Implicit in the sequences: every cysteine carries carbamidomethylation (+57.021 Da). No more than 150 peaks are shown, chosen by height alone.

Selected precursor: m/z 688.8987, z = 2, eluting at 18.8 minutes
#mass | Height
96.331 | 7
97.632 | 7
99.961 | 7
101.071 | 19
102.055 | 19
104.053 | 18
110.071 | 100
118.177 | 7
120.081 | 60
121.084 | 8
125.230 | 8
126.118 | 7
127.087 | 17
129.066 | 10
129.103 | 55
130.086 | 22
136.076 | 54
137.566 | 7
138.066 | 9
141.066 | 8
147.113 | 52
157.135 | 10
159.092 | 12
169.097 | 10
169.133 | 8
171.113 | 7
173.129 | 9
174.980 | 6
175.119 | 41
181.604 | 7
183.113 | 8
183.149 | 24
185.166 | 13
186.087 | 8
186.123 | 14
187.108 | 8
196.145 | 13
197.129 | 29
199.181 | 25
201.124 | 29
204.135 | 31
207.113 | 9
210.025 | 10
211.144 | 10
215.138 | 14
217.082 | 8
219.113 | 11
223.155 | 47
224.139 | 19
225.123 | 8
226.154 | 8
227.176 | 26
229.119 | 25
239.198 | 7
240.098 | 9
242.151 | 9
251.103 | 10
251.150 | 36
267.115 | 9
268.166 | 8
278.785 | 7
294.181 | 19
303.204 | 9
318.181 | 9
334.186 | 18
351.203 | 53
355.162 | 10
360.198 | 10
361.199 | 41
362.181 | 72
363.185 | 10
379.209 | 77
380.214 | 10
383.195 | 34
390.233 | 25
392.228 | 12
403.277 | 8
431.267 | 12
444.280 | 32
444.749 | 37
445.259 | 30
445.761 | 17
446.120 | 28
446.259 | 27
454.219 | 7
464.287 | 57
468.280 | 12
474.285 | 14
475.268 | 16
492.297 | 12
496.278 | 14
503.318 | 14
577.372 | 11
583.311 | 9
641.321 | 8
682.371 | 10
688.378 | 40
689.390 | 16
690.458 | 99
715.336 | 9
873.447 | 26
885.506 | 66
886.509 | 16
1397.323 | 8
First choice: QLHIPLGDISVGK (confidence 99%)
PTMs: none | Molecular formula: C62H105N17O18 | Calculated monoisotopic mass: 1375.7823 Da | Intensity explained: 36% | Bonds covered: 8 of 12 | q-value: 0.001 | Observed mass: 1375.783 Da | Residues the ladder does not order: Q1-L2, P5-D8
Assignments: 101.071 (a1), 110.071 (imm. H), 129.103 (y1-H2O), 130.086 (y1-NH3), 147.113 (y1), 186.123 (y2-H2O), 187.108 (y2-NH3), 204.135 (y2), 224.139 (b2-H2O), 225.123 (b2-NH3), 242.151 (b2), 268.166 (internal PLG), 303.204 (y3), 361.199 (b3-H2O), 362.181 (b3-NH3), 363.185 (b3-NH3 isotope), 379.209 (b3), 380.214 (b3 isotope), 383.195 (internal PLGD), 390.233 (y4), 474.285 (b4-H2O), 475.268 (b4-NH3), 492.297 (b4), 496.278 (internal PLGDI), 503.318 (y5), 583.311 (internal PLGDIS), 885.506 (y9), 886.509 (y9 isotope)

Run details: Protein cleavage by trypsin. Fragmentation by HCD; spectra measured on Q Exactive.